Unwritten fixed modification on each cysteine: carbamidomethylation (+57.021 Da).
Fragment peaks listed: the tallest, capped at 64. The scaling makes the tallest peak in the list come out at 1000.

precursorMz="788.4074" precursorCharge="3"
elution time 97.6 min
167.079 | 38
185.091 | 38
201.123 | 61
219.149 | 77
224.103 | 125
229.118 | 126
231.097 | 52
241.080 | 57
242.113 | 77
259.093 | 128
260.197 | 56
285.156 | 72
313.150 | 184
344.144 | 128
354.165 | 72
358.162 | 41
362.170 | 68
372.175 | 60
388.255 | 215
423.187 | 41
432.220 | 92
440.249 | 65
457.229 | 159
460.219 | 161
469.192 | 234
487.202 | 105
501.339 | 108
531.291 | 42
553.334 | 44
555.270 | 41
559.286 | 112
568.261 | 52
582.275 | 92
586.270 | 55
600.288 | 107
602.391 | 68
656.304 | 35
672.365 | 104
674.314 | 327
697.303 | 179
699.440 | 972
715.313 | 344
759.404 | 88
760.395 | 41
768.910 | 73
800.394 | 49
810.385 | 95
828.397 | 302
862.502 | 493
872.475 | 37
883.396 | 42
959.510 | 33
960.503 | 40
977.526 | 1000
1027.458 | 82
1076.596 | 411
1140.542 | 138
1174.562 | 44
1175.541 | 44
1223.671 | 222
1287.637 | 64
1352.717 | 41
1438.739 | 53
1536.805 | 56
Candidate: EELDLDIPSGAFVDYPTIGALK - 99%
Modified residues: none
Chemical formula: C108H167N23O36
Error: +2.5 ppm
Share of listed intensity explained: 82%
Bond coverage: 15 of 21
Order not fixed by the main ion series: P8-A11, G19-A20, L21-K22
Peak annotations: y2+ at 260.197; y4+ at 388.255; y5+ at 501.339; y6+ at 602.391; y7+ at 699.440; y8+ at 862.502; y9+ at 977.526; y10+ at 1076.596; y11+ at 1223.671; b2+ at 259.093; b3+ at 372.175; b4+ at 487.202; b5+ at 600.288; b6+ at 715.313; b7+ at 828.397; b11+ at 1140.542; y9-H2O+ at 959.510; y9-NH3+ at 960.503; y15-H2O++ at 759.404; b2-H2O+ at 241.080; b3-H2O+ at 354.165; b4-H2O+ at 469.192; b5-H2O+ at 582.275; b6-H2O+ at 697.303; b7-H2O+ at 810.385; a2+ at 231.097; int. PS-H2O at 167.079; int. PS at 185.091; int. LD-CO at 201.123; int. PSG-H2O at 224.103; int. LD at 229.118; int. PSG at 242.113; int. PSGA at 313.150; int. DLD at 344.144; int. ELD at 358.162; int. FVD at 362.170; int. PTIGA at 440.249; int. LDLD at 457.229; int. PSGAF at 460.219; int. PTIGAL at 553.334; int. PSGAFV at 559.286

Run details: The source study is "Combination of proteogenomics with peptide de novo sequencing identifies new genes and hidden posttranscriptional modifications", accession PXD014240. The sample under study is from Sordaria macrospora. Recorded for this sample: strain: R19027 (wild type); genotype: wild type; genome: PRJNA391581; material: mycelium; time: 7 days; medium: BMM liquid medium; method: trypsin digestion, pH 8. The enzyme used for digestion was trypsin.